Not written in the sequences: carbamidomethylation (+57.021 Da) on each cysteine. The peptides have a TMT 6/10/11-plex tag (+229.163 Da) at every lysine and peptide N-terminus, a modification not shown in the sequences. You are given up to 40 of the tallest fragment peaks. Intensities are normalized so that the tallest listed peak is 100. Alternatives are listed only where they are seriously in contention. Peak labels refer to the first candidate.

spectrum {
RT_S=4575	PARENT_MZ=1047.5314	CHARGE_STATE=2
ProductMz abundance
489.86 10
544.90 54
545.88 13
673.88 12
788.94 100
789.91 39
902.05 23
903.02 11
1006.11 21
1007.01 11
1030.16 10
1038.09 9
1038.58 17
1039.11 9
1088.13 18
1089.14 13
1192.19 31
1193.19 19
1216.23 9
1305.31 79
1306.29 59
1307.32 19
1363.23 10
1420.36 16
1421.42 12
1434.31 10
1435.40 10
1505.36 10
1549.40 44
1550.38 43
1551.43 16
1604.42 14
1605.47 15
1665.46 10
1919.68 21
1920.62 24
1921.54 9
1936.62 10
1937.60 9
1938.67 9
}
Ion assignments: 489.86 is y(4), 1006.11 is y(9), 1192.19 is y(11) +GE, 1305.31 is y(12) +I, 1420.36 is y(13) +D, 1549.40 is y(14) +E, 544.90 is b(3) +SID, 673.88 is b(4) +E, 788.94 is b(5) +D, 902.05 is b(6) +I, 1088.13 is b(8) +GE, 1216.23 is b(9) +Q, 1363.23 is b(10) +F, 1434.31 is b(11) +A, 1505.36 is b(12) +A, 1604.42 is b(13) +V, 1919.68 is b(16) +SLD, 1038.09 is parent-H2O^2, 1039.11 is parent-NH3^2, 545.88 is b(3) iso1, 789.91 is b(5) iso1, 903.02 is b(6) iso1, 1007.01 is y(9) iso1, 1089.14 is b(8) iso1, 1193.19 is y(11) iso1, 1306.29 is y(12) iso1, 1421.42 is y(13) iso1, 1435.40 is b(11) iso1, 1550.38 is y(14) iso1, 1605.47 is b(13) iso1, 1920.62 is b(16) iso1
Best candidate: SIDEDIGEQFAAVSLDR
Probability: 99%
Modifications: only the fixed ones
Precursor error: +0.1 ppm
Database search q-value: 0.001
Protein match: Laminin subunit alpha-5 (LAMA5, O15230)
Species: Homo sapiens

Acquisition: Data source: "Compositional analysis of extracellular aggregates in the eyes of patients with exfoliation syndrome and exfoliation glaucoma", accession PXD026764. Species of origin: Homo sapiens. Recorded for this sample: material: lens capsule; fraction: 17% acetonitrile elution step. Proteins were digested with trypsin. Precursors were fragmented using CID; instrument: Orbitrap Fusion. Fragment tolerance: 0.5 m/z.